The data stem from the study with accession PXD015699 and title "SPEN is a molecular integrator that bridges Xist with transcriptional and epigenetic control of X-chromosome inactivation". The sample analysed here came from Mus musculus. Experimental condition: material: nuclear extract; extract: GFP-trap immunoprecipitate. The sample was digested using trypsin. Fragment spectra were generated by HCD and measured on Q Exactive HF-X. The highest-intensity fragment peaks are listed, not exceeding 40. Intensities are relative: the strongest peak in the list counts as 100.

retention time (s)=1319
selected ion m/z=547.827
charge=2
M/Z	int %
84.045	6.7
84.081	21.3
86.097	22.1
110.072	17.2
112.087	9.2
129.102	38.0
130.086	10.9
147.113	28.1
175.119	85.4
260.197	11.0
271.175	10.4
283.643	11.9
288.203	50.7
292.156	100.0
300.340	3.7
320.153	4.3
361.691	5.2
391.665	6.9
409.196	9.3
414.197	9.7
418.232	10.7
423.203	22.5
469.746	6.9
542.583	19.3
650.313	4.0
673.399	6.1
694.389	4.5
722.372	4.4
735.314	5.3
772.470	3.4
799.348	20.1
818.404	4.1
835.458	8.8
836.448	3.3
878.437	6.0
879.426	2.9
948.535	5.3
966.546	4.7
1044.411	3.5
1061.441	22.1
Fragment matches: {"84.081": "imm(K-NH3)", "86.097": "imm(L/I)", "110.072": "imm(H)", "129.102": "y1-H2O", "130.086": "y1-NH3", "147.113": "y1", "260.197": "y2", "361.691": "b6++", "418.232": "b7++", "673.399": "y5", "722.372": "b6", "772.470": "y6", "835.458": "b7", "948.535": "b8", "966.546": "y8"}
Putative IDs:
1. KGHVHYLIK (very high)
Modifications: none
Molecular formula: C52H83N15O11
Theoretical neutral mass: 1093.6396 Da
Cleavages seen: 6 of 8
Protein: Chromodomain-helicase-DNA-binding protein 4 (Chd4, Q6PDQ2)
Protein positions: 628-636
Neutral mass: 1093.639 Da
Order not shown by the fragments: G2-H3, H5-Y6